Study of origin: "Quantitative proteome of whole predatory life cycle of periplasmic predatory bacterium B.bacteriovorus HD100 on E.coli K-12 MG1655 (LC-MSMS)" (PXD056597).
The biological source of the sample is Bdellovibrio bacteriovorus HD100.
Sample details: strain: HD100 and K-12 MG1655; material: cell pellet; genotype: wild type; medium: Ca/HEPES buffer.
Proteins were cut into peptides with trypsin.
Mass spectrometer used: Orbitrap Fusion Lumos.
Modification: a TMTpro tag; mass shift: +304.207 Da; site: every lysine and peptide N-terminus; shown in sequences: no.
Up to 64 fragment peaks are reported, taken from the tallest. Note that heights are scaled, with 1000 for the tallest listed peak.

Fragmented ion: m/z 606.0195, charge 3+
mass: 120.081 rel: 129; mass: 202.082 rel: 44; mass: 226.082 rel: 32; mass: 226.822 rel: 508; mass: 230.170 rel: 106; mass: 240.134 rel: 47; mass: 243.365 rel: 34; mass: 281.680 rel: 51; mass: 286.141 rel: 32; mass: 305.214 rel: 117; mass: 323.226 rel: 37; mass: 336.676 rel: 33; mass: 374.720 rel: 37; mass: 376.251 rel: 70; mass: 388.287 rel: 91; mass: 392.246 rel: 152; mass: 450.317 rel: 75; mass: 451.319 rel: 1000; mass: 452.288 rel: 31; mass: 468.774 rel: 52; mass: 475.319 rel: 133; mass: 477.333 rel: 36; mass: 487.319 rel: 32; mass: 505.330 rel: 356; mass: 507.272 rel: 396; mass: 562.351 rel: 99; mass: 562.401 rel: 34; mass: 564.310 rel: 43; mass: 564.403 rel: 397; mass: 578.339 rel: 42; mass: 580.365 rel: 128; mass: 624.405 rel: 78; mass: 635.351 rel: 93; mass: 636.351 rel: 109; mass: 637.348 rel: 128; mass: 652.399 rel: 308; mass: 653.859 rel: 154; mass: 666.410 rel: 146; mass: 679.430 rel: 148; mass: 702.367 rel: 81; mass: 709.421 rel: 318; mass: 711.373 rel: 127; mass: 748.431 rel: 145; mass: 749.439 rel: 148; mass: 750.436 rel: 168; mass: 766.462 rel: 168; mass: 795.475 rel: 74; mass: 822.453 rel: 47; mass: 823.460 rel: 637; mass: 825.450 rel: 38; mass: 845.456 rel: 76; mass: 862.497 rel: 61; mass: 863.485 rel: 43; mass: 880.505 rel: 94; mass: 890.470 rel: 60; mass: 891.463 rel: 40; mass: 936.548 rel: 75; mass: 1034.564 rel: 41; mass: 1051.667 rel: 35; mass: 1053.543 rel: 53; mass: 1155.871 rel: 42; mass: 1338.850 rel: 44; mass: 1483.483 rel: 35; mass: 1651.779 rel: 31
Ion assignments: 451.319 [y1], 564.403 [y2], 679.430 [y3], 766.462 [y4], 880.505 [y5], 392.246 [b1], 505.330 [b2], 652.399 [b3], 709.421 [b4], 823.460 [b5], 936.548 [b6], 749.439 [y4-NH3], 862.497 [y5-H2O], 863.485 [y5-NH3], 487.319 [b2-H2O], 477.333 [a2], 624.405 [a3], 202.082 [internal-NS], 120.081 [immonium F], 305.214 [intact tag]
Sequences that fit:
1) SLFGNLNSDLK: very high, 99%
Modified residues: only the fixed ones
Intensity explained: 53%
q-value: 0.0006
From protein: Uncharacterized protein (Bd1330, Q6MNC8)
Location: 33-43
Protein's organism: Bdellovibrio bacteriovorus
Observed mass: 1815.037 Da